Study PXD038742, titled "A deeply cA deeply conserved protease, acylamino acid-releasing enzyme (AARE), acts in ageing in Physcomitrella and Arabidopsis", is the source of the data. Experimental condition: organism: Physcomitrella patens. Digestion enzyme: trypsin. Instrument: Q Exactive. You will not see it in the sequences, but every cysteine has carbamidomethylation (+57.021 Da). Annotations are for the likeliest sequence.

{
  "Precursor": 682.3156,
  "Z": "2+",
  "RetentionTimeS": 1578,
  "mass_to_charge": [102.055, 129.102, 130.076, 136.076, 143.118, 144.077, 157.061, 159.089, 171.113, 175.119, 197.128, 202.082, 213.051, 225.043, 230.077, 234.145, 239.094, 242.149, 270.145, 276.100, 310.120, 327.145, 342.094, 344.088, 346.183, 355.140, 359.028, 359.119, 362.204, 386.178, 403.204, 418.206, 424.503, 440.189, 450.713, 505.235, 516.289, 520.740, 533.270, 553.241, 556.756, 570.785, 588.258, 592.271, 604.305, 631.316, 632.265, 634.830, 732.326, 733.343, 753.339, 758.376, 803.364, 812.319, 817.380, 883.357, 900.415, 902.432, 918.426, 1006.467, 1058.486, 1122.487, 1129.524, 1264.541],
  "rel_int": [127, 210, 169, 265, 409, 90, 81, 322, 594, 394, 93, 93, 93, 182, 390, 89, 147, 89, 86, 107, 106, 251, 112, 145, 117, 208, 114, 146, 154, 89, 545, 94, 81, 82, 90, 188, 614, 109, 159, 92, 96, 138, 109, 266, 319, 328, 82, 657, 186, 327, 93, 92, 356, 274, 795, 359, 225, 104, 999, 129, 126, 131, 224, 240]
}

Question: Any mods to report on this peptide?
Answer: Yes. Mods: oxidation on M5.

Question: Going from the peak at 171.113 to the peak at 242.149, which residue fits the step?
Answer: The match is alanine (A): gap 71.036, residue mass 71.037.

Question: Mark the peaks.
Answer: 102.06: imm(E); 143.12: a2+; 171.11: b2+; 175.12: y1+; 242.15: b3+; 276.10: int(AGM[Oxidation]); 346.18: y3+; 386.18: y4-NH3+; 403.20: y4+; 450.71: y9-H2O++; 516.29: y5+; 588.26: y12-H2O++; 631.32: y6+; 817.38: y8+; 900.42: y9-H2O+; 918.43: y9+; 1058.49: y11-CH4SO+; 1122.49: y11+; 1129.52: y12-CH4SO+

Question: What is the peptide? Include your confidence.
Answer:
1. VAAGM[Oxidation]TGEDIGGNR - 99%